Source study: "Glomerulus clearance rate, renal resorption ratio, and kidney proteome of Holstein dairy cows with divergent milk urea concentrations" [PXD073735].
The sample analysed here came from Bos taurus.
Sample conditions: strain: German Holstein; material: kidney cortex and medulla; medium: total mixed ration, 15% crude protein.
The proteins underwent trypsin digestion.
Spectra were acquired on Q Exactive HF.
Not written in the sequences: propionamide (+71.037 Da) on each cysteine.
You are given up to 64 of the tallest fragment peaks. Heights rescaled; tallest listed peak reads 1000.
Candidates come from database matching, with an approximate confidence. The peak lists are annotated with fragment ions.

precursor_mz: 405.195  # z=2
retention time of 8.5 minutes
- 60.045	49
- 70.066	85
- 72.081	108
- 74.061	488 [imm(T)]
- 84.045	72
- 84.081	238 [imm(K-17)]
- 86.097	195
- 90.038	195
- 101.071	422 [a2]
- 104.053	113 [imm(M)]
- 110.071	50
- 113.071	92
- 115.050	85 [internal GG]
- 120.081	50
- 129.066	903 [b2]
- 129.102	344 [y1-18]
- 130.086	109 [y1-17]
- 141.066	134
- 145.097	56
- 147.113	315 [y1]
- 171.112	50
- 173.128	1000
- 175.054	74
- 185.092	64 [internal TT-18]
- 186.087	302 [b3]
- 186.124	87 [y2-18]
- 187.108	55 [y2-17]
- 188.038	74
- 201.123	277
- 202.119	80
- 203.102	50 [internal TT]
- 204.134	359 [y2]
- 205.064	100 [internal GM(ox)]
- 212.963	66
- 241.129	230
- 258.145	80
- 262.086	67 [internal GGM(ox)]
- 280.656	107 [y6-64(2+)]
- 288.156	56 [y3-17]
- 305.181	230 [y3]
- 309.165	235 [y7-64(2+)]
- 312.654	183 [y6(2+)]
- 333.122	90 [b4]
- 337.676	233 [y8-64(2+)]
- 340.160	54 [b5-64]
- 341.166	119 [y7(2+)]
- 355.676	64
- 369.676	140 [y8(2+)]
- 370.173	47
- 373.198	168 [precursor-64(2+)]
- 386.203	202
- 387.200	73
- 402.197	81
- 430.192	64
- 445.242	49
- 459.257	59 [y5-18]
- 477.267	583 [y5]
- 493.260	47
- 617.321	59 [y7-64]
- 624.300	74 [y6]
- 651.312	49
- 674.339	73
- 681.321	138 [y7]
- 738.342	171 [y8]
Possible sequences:
- AGGM(ox)ATTGK: very high
Modifications: oxidation on M4; Molecular formula: C31H56N10O13S; Matched intensity: 64%; Precursor neutral mass: 808.375 Da; Order not fixed by the main ion series: A5-T6